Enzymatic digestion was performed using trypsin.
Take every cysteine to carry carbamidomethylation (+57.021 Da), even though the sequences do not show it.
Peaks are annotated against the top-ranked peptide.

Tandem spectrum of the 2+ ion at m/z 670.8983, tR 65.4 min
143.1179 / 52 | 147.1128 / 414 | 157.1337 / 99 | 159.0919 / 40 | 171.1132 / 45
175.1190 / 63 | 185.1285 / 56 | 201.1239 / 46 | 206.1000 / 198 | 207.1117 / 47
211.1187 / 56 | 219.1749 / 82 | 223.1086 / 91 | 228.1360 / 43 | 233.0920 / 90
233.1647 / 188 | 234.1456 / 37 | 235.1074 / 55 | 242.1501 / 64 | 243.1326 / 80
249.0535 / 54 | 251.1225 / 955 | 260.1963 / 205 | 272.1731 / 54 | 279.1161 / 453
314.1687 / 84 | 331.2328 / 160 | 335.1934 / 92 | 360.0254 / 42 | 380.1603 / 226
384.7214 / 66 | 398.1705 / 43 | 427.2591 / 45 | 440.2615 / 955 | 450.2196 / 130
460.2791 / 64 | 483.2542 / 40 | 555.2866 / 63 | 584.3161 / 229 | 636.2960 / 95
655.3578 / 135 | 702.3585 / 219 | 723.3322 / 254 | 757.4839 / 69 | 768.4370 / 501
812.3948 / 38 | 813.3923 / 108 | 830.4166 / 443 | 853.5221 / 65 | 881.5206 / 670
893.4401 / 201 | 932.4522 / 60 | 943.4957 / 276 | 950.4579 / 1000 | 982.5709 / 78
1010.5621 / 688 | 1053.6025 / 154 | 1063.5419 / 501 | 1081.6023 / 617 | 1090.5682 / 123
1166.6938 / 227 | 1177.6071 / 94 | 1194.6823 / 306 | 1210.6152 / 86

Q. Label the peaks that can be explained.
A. 147.1128 [y1], 260.1963 [y2], 331.2328 [y3], 460.2791 [y4], 757.4839 [y7], 584.3161 [b5], 655.3578 [b6], 768.4370 [b7], 384.7214 [b7++], 881.5206 [b8], 1010.5621 [b9], 1081.6023 [b10], 1194.6823 [b11], 211.1187 [b2-NH3], 853.5221 [a8], 982.5709 [a9], 1053.6025 [a10], 1166.6938 [a11], 314.1687 [int(LEA)]

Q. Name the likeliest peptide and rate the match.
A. ARQLDALLEALK
Posterior probability: 99%

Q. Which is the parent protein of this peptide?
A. Laminin subunit beta-2 (LAMB2, P55268), residues 1660 to 1671.

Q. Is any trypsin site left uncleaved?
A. Yes, 1; the enzyme did not cut after R2.